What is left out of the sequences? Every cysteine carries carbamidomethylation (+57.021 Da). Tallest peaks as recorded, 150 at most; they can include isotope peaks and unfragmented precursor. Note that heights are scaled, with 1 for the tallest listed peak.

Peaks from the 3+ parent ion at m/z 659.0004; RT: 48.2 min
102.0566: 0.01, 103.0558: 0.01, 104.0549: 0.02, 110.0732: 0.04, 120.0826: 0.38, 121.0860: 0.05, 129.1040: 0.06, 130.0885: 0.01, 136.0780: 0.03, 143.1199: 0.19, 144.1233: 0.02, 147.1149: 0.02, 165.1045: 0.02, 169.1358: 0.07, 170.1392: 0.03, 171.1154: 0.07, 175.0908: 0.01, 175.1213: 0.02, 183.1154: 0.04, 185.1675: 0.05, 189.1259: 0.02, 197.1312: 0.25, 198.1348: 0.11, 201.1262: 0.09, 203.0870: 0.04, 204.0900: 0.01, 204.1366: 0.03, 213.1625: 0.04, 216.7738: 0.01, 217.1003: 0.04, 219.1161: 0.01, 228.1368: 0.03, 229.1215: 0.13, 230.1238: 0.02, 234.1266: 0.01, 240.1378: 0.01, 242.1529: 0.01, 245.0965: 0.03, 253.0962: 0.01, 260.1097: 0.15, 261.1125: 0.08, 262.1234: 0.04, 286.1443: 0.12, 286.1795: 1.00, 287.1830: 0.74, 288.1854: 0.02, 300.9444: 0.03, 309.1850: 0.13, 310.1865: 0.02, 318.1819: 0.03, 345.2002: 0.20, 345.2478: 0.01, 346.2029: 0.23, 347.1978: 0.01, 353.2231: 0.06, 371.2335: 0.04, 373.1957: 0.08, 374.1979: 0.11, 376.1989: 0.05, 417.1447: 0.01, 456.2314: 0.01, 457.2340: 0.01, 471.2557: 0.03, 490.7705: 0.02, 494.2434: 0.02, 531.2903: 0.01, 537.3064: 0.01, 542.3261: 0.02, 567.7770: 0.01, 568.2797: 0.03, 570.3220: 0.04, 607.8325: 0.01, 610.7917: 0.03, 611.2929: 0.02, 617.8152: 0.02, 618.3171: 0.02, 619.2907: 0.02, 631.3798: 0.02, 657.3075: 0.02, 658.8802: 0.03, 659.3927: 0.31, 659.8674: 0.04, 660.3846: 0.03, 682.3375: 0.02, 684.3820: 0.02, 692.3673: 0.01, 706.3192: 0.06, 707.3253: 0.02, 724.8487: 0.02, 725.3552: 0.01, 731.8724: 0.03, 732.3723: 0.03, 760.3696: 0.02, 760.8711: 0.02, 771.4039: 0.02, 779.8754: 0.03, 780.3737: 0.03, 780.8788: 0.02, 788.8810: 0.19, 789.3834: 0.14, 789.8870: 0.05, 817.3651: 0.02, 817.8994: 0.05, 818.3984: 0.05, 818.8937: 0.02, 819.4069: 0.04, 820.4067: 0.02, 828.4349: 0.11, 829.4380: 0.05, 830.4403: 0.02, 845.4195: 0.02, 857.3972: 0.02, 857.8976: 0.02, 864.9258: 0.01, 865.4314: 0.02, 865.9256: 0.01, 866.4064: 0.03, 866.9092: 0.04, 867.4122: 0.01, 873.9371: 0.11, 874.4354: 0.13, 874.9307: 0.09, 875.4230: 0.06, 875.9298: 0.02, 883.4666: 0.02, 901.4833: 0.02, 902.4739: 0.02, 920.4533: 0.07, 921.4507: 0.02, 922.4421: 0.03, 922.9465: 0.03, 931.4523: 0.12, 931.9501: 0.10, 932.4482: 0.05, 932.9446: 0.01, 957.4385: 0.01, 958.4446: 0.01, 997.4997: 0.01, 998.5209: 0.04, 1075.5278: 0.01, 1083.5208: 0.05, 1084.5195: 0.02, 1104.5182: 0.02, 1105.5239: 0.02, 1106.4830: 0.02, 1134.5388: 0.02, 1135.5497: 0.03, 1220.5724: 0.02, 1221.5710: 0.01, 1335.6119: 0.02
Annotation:
175.12 y1 +R
376.20 y3 +NS
619.29 y5 +QD
706.32 y6 +S
920.45 y8 +TL
1083.52 y9 +Y
1220.57 y10 +H
610.79 y10 2+
1335.61 y11 +D
724.85 y12 2+ +L
760.37 y13 2+ +A
788.88 y14 2+ +G
845.42 y15 2+ +I
873.94 y16 2+ +G
931.45 y17 2+ +D
229.12 b2 +ID
286.14 b3 +G
779.88 y14-H2O 2+
780.37 y14-NH3 2+
864.93 y16-H2O 2+
865.43 y16-NH3 2+
922.44 y17-H2O 2+
201.13 a2
228.14 internal GIG
242.15 internal IGA
110.07 imm(H)
136.08 imm(Y)
230.12 b2 isotope
611.29 y10 2+ isotope
707.33 y6 isotope
725.36 y12 2+ isotope
760.87 y13 2+ isotope
780.88 y14-NH3 2+ isotope
789.38 y14 2+ isotope
789.89 y14 2+ 2nd isotope
865.93 y16-NH3 2+ isotope
874.44 y16 2+ isotope
874.93 y16 2+ 2nd isotope
921.45 y8 isotope
922.95 y17-H2O 2+ isotope
931.95 y17 2+ isotope
932.45 y17 2+ 2nd isotope
932.94 y17 2+ 3rd isotope
1084.52 y9 isotope
1221.57 y10 isotope
Interpretation: IDGIGALDHYTLSQDNSR
Probability correct: 99%
Could also be: -
PTMs: none | Elemental formula: C83H131N25O31 | Calculated mass: 1973.9443 Da | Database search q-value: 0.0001 | Measured neutral mass: 1973.979 Da

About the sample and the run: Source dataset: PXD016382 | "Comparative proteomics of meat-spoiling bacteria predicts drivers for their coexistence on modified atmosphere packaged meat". Recorded for this sample: material: bacterial cells; medium: meat simulation medium; time: exponential growth phase. Enzymatic digestion was performed using trypsin. The peptide ions were fragmented by HCD; the mass spectrometer was Q Exactive HF-X.